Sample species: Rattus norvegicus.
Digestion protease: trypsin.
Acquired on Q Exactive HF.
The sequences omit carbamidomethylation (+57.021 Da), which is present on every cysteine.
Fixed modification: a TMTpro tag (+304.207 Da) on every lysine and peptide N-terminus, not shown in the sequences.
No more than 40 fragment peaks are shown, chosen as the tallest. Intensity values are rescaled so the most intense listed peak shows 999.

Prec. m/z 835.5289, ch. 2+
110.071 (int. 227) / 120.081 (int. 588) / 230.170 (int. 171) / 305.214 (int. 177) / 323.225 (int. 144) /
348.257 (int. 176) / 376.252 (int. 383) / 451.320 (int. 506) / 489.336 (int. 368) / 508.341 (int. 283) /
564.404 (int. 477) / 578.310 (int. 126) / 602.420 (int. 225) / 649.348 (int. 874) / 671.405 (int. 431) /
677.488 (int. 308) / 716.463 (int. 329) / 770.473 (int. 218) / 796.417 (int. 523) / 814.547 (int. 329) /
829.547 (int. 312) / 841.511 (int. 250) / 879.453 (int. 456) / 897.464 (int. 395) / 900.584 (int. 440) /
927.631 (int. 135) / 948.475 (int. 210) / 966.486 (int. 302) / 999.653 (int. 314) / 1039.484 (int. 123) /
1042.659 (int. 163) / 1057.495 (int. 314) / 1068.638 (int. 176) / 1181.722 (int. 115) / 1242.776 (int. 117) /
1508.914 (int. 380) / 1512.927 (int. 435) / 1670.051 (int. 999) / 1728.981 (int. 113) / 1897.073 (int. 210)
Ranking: {"AIINLAVYGK": "confident, 99%"}
Chemical formula: C66[13C]14H134N14[15N]4O19
Calculated monoisotopic mass: 1669.0424 Da
Precursor mass error: +0.5 ppm
Share of listed intensity explained: 44%
Observed mass: 1669.043 Da
Order not shown by the fragments: none
Ions assigned: 451.320 y1 +K; 508.341 y2 +G; 671.405 y3 +Y; 770.473 y4 +V; 841.511 y5 +A; 1068.638 y7 +NL; 1181.722 y8 +I; 376.252 b1 +A; 489.336 b2 +I; 602.420 b3 +I; 716.463 b4 +N; 829.547 b5 +L; 900.584 b6 +A; 999.653 b7 +V; 348.257 a1; 1670.051 p; 305.214 intact tag